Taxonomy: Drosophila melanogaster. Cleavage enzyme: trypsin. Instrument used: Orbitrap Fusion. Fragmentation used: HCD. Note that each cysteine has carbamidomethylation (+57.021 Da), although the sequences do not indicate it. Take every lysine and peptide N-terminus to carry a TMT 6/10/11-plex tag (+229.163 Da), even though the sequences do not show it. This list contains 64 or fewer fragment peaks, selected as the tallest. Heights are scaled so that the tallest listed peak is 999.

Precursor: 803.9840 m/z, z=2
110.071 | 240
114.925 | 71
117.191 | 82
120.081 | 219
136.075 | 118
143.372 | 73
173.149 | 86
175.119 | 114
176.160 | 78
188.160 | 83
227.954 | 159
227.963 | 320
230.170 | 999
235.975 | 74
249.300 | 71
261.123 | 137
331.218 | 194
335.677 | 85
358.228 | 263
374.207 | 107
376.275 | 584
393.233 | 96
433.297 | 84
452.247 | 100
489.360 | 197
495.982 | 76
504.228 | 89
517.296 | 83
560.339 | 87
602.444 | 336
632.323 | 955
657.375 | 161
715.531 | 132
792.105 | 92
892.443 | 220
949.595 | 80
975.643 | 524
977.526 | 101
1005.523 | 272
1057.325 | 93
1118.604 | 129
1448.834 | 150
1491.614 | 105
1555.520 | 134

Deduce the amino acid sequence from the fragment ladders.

The precursor m/z of 803.9840 at charge 2+ translates to a neutral mass of 1605.953 Da.

y ions: C-terminus first, starting mass water plus a proton (19.018):
y1 376.275: +357.257 = K(+229.16)
y2 489.360: +113.085 = L/I
y3 602.444: +113.084 = L/I
y4 715.531: +113.087 = L/I
y6 975.643: +260.112 = a gap, perhaps L/I + M(+15.99), or P + Y
From the last y ion up to MH+: 631.32 = a stretch of undetermined residues

b ladder, starting at 1.007 for a proton, read from the N-terminus:
b1 331.218: +330.211 = T with the terminal +229.16
b2 517.296: +186.078 = W
b3 632.323: +115.027 = D
b5 892.443: +260.120 = a gap, perhaps L/I + M(+15.99), or P + Y
b6 1005.523: +113.080 = L/I
b7 1118.604: +113.081 = L/I
Last b ion to MH+ minus water: 470.35 = a gap, perhaps K(+229.16) + L/I

Sequence with mass gaps: TWD[260.120]LLLK. Read L as L or I.

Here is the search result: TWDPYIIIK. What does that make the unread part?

260.120 = PY (calculated 260.116)
Whole peptide: calculated 1605.954 Da, measured 1605.953.

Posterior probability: 0.99
Assignments:
136.075	imm(Y)
230.170	whole tag
261.123	internal PY
331.218	b1+
374.207	internal PYI
376.275	y1+
489.360	y2+
517.296	b2+
602.444	y3+
632.323	b3+
715.531	y4+
892.443	b5+
975.643	y6+
977.526	a6+
1005.523	b6+
1118.604	b7+